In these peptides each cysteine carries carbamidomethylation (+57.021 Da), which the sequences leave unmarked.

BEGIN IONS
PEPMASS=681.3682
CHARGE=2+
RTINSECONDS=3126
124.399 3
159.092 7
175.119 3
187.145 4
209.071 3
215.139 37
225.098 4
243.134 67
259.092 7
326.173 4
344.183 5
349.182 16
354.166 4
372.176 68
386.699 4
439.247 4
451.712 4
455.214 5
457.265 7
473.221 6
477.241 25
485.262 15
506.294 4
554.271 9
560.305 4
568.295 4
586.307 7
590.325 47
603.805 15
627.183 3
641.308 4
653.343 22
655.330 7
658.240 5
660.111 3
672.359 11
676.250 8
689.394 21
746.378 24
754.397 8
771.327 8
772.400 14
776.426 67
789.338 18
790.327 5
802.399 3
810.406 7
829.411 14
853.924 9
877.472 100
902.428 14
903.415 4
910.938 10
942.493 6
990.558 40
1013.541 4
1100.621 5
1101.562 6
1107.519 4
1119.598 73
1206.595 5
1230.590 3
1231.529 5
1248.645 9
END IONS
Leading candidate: IEELTSVIQSSR (confidence 0.99)
Precursor error: +1.5 ppm
Bond coverage: 10 of 11
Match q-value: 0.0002
Residues the ladder does not order: none
Ions assigned: y(1) = 175.119 | a(2) = 215.139 | b(2) = 243.134 | internal EE = 259.092 | a(3) = 344.183 | y(3) = 349.182 | b(3)-H2O = 354.166 | b(3) = 372.176 | a(4) = 457.265 | internal EELT = 473.221 | y(4) = 477.241 | b(4) = 485.262 | y(10) 2+ = 560.305 | b(5)-H2O = 568.295 | b(5) = 586.307 | y(5) = 590.325 | b(6)-H2O = 655.330 | precursor-H2O 2+ = 672.359 | y(6) = 689.394 | b(7)-H2O = 754.397 | b(7) = 772.400 | y(7) = 776.426 | y(8) = 877.472 | y(9) = 990.558 | b(9) = 1013.541 | y(10) = 1119.598 | y(11) = 1248.645

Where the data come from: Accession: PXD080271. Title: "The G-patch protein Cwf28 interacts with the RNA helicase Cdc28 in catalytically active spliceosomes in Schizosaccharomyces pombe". Species: Schizosaccharomyces pombe. Sample conditions: strain: h- cwf28-TAP::KanMX4; genotype: Cwf28 C-terminally TAP-tagged; material: tandem affinity purification eluate from cells; treatment: bait: Cwf28-TAP; medium: YE + 5S, 32 °C; extract: tandem affinity purification, tryptic digest. Digestion enzyme: trypsin. Acquisition: HCD on LTQ Orbitrap Elite.